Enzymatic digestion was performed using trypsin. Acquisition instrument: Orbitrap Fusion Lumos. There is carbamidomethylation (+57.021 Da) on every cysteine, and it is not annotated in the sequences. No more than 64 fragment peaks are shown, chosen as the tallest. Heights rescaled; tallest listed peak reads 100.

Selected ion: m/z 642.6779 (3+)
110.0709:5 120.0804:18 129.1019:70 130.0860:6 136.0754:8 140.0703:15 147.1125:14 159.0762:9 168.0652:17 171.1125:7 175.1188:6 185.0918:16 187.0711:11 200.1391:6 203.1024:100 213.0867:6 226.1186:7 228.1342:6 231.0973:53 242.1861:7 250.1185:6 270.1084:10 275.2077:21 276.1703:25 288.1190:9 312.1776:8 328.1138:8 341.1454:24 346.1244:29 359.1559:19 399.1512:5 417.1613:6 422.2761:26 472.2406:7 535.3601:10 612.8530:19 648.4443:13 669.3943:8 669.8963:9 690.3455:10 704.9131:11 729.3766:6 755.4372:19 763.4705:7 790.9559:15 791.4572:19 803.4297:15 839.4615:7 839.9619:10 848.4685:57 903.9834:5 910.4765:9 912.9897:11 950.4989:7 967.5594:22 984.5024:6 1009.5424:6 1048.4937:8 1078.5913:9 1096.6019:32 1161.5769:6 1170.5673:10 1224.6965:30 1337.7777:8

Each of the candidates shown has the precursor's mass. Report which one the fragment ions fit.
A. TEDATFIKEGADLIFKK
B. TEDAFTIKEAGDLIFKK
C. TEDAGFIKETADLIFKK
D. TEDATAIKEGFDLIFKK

D, i.e. TEDATAIKEGFDLIFKK. How many b and y ions match? 14 for A, 13 for B, 13 for C and 20 for D.

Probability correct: 99%
Annotation: 147.1125 (y1); 275.2077 (y2); 422.2761 (y3); 535.3601 (y4); 648.4443 (y5); 763.4705 (y6); 967.5594 (y8); 1096.6019 (y9); 1224.6965 (y10); 612.8530 (y10(2+)); 1337.7777 (y11); 669.3943 (y11(2+)); 704.9131 (y12(2+)); 755.4372 (y13(2+)); 790.9559 (y14(2+)); 848.4685 (y15(2+)); 912.9897 (y16(2+)); 231.0973 (b2); 346.1244 (b3); 417.1613 (b4); 129.1019 (y1-H2O); 130.0860 (y1-NH3); 1078.5913 (y9-H2O); 839.4615 (y15-H2O(2+)); 839.9619 (y15-NH3(2+)); 903.9834 (y16-H2O(2+)); 213.0867 (b2-H2O); 328.1138 (b3-H2O); 399.1512 (b4-H2O); 203.1024 (a2); 159.0762 (DA-CO internal); 187.0711 (DA internal); 242.1861 (IK internal); 270.1084 (DAT-H2O internal); 276.1703 (FK internal); 288.1190 (DAT internal); 359.1559 (DATA internal); 120.0804 (F immonium); 669.8963 (y11(2+) 13C); 791.4572 (y14(2+) 13C)